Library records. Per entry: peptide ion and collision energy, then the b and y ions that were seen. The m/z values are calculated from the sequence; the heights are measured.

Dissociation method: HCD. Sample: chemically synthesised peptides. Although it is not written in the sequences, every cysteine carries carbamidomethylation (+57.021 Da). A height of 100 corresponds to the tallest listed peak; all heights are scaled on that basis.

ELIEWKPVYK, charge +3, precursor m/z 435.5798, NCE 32
<peaks>
949.514 8 [y7]
820.472 16 [y6]
634.392 22 [y5]
531.803 11 [y8^2+]
506.297 100 [y4]
475.261 8 [y7^2+]
410.739 17 [y6^2+]
409.245 7 [y3]
356.218 1 [b3]
317.700 6 [y5^2+]
310.176 49 [y2]
253.652 6 [y4^2+]
243.134 23 [b2]
147.113 60 [y1]
</peaks>

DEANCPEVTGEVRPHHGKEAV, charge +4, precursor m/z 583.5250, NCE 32
<peaks>
951.468 7 [y17^2+]
871.453 86 [y16^2+]
822.926 26 [y15^2+]
777.400 7 [y7]
758.405 43 [y14^2+]
708.871 85 [y13^2+]
658.347 45 [y12^2+]
640.341 10 [y6]
634.648 35 [y17^3+]
629.836 5 [y11^2+]
590.188 12 [b5]
581.304 66 [y16^3+]
565.315 21 [y10^2+]
515.781 3 [y9^2+]
505.939 5 [y14^3+]
503.282 10 [y5]
472.916 23 [y13^3+]
446.261 3 [y4]
430.157 13 [b4]
320.674 4 [y6^2+]
316.114 18 [b3]
245.077 100 [b2]
189.123 10 [y2]
118.086 27 [y1]
</peaks>

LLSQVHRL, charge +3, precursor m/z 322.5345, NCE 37
<peaks>
739.421 37 [y6]
652.389 17 [y5]
524.330 93 [y4]
425.262 100 [y3]
288.203 53 [y2]
262.669 3 [y4^2+]
227.175 3 [b2]
213.135 22 [y3^2+]
132.102 2 [y1]
</peaks>

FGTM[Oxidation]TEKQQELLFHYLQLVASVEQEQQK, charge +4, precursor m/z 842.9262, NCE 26
<peaks>
1241.128 7 [b21^2+]
1197.612 11 [b20^2+]
1162.093 23 [b19^2+]
1145.580 8 [y10]
1112.559 98 [b18^2+]
1074.543 4 [y27^3+]
1056.017 90 [b17^2+]
1046.511 66 [y9]
991.988 25 [b16^2+]
975.474 54 [y8]
935.446 9 [b15^2+]
888.442 30 [y7]
853.914 5 [b14^2+]
827.754 5 [b21^3+]
811.365 5 [b7]
798.744 4 [b20^3+]
789.374 100 [y6]
775.065 11 [b19^3+]
750.407 5 [y13^2+]
742.042 25 [b18^3+]
711.850 5 [b12^2+]
704.347 79 [b17^3+]
661.661 7 [b16^3+]
660.331 36 [y5]
623.966 4 [b15^3+]
598.766 4 [b10^2+]
573.293 6 [y10^2+]
532.273 21 [y4]
523.759 11 [y9^2+]
488.241 12 [y8^2+]
444.725 10 [y7^2+]
403.230 11 [y3]
395.190 6 [y6^2+]
330.669 3 [y5^2+]
306.145 1 [b3]
275.171 8 [y2]
205.097 1 [b2]
147.113 12 [y1]
</peaks>

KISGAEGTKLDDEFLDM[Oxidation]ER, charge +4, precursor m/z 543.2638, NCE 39
<peaks>
1100.595 4 [b11]
872.484 7 [b9]
860.425 4 [b16^2+]
826.376 4 [y6]
746.370 4 [b14^2+]
744.389 15 [b8]
679.308 42 [y5]
672.836 5 [b13^2+]
643.341 5 [b7]
608.314 18 [b12^2+]
586.320 11 [b6]
566.224 100 [y4]
550.801 26 [b11^2+]
493.287 3 [b10^2+]
457.277 15 [b5]
451.197 28 [y3]
340.158 7 [y5^2+]
329.218 7 [b3]
304.162 17 [y2]
242.186 10 [b2]
175.119 58 [y1]
</peaks>

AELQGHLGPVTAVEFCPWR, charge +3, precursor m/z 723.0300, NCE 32
<peaks>
1531.773 2 [y13]
1418.688 5 [y12]
1402.733 4 [b14]
1361.667 2 [y11]
1273.690 6 [b13]
1174.621 20 [b12]
1165.546 16 [y9]
1103.584 8 [b11]
1064.498 23 [y8]
1002.537 18 [b10]
993.461 47 [y7]
984.001 2 [y17^2+]
894.393 100 [y6]
863.430 1 [y15^2+]
806.416 28 [b8]
765.350 84 [y5]
749.394 13 [b7]
636.310 11 [b6]
618.282 42 [y4]
587.814 7 [b12^2+]
552.296 18 [b11^2+]
501.772 5 [b10^2+]
497.234 1 [y7^2+]
458.251 48 [y3]
442.230 5 [b4]
403.711 1 [b8^2+]
383.179 2 [y5^2+]
361.198 4 [y2]
314.171 6 [b3]
309.644 4 [y4^2+]
201.087 29 [b2]
175.119 14 [y1]
</peaks>